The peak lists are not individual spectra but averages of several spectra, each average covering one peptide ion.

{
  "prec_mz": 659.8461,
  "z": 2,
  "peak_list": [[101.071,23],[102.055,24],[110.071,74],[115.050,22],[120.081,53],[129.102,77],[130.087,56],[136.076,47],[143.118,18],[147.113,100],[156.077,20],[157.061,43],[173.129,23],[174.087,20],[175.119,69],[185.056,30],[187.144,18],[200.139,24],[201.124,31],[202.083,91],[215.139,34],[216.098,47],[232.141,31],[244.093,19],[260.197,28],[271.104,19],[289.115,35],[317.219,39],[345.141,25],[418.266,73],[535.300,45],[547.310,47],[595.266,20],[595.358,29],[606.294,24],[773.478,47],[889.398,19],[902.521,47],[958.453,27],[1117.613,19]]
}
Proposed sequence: SNSQELLETGIK
Probability correct: 0.99
Modified residues: none
Theoretical neutral mass: 1317.6776 Da
Cleavages seen: 9 of 11
Protein's organism: Escherichia coli
Residues the ladder does not order: S1-N2
Peak assignments:
| m/z | ion |
|---|---|
| 101.071 | Q immonium |
| 102.055 | E immonium |
| 129.102 | y1-H2O+ |
| 130.087 | y1-NH3+ |
| 147.113 | y1+ |
| 174.087 | a2+ |
| 185.056 | b2-NH3+ |
| 202.083 | b2+ |
| 216.098 | internal SQ |
| 260.197 | y2+ |
| 271.104 | b3-H2O+ |
| 289.115 | b3+ |
| 317.219 | y3+ |
| 345.141 | internal SQE |
| 418.266 | y4+ |
| 547.310 | y5+ |
| 773.478 | y7+ |
| 902.521 | y8+ |
| 1117.613 | y10+ |

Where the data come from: Origin (species): Escherichia coli. The experiment used HCD for fragmentation.